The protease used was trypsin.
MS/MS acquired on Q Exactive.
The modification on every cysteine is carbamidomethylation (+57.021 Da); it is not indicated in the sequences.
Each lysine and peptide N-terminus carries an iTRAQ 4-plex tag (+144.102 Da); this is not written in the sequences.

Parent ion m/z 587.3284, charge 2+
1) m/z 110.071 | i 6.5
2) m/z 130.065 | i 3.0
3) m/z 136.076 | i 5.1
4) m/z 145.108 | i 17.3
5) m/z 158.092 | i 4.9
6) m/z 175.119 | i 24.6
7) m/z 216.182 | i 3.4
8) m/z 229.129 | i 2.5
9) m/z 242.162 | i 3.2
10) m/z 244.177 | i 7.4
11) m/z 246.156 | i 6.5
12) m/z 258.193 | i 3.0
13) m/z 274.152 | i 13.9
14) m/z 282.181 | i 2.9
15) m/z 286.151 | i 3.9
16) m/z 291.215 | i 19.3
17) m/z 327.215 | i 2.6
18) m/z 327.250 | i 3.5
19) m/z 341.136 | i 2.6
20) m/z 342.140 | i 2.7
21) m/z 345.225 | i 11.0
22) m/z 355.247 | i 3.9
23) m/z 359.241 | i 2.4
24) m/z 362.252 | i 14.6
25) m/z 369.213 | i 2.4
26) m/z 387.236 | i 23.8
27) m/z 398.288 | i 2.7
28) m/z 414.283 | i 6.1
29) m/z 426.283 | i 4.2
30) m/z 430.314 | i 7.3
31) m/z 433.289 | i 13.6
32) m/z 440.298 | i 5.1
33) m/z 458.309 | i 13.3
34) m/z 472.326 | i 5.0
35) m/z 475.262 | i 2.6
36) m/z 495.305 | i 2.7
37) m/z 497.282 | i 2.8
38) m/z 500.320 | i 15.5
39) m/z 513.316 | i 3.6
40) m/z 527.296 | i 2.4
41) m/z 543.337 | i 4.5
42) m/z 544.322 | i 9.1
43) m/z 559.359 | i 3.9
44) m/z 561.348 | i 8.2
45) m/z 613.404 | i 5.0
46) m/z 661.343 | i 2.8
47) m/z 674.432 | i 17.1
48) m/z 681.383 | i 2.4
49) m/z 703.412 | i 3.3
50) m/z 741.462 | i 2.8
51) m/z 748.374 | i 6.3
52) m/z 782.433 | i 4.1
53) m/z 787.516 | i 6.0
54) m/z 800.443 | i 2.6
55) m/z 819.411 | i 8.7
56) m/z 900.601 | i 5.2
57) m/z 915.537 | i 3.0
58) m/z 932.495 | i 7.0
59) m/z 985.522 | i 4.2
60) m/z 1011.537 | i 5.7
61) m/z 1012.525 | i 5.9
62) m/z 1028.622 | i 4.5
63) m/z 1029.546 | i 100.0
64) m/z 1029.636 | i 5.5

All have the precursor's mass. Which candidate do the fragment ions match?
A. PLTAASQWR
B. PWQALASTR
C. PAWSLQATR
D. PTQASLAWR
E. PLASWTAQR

Which one? E, PLASWTAQR. Count the b and y ions that match: 5 for A, 3 for B, 4 for C, 3 for D and 11 for E.

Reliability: very strong, 99%
Peaks accounted for: [(175.12, "y_1"), (145.11, "cleaved tag"), (819.41, "y_7"), (932.50, "y_8"), (748.37, "y_6"), (158.09, "y_1-NH3"), (426.28, "b_3"), (782.43, "b_6-H2O"), (286.15, "y_2-NH3"), (355.25, "b_2"), (513.32, "b_4"), (327.25, "a_2"), (242.16, "b_1"), (661.34, "y_5"), (495.31, "b_4-H2O"), (398.29, "a_3"), (800.44, "b_6"), (475.26, "y_4"), (229.13, "y_4-H2O^2"), (681.38, "b_5-H2O")]